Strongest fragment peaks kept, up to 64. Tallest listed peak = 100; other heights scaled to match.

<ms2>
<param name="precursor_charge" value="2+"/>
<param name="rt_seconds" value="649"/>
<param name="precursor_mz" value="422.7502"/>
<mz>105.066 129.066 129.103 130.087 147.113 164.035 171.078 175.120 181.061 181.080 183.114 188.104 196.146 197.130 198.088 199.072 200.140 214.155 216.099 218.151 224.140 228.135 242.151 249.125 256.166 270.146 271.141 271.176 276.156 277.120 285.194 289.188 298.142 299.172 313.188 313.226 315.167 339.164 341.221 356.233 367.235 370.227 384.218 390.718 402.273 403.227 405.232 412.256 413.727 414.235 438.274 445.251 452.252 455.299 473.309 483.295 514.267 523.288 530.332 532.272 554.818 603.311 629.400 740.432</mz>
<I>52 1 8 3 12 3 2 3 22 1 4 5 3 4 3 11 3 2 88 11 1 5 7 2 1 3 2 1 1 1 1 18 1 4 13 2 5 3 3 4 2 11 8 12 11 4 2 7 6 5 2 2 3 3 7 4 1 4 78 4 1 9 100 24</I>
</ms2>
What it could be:
- SQVGALAAK (0.99)
Modified residues: none
Mass error: +5.2 ppm
Matched intensity: 67%
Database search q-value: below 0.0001
Source protein: ATP synthase F0, B' subunit, putative (DVU_0780, Q72DZ9)
Protein positions: 116-124
Protein's organism: Nitratidesulfovibrio vulgaris
Measured neutral mass: 843.486 Da
Order taken from the database: S1-Q2
Fragment matches: 129.066 [int GA], 129.103 [y1-H2O], 130.087 [y1-NH3], 147.113 [y1], 188.104 [a2], 198.088 [b2-H2O], 199.072 [b2-NH3], 200.140 [y2-H2O], 216.099 [b2], 218.151 [y2], 228.135 [int QV], 242.151 [int GAL], 256.166 [int ALA], 271.176 [y3-H2O], 289.188 [y3], 298.142 [b3-NH3], 313.188 [int GALA], 315.167 [b3], 341.221 [int VGAL], 402.273 [y4], 414.235 [parent-NH3 2+], 473.309 [y5], 530.332 [y6], 629.400 [y7], 740.432 [y8-NH3]

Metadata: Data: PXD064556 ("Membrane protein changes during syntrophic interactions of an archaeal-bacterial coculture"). The study's record names Nitratidesulfovibrio vulgaris str. Hildenborough and Methanococcus maripaludis S2. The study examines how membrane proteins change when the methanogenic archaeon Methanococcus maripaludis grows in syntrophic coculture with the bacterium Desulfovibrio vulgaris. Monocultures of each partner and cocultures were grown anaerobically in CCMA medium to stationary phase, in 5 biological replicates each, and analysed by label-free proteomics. Conditions of this sample: material: whole cells; medium: CCMA medium, anaerobic, 37 °C; time: stationary phase. Digestion of the proteins employed trypsin. Fragment spectra were generated by HCD and measured on Orbitrap Exploris 480.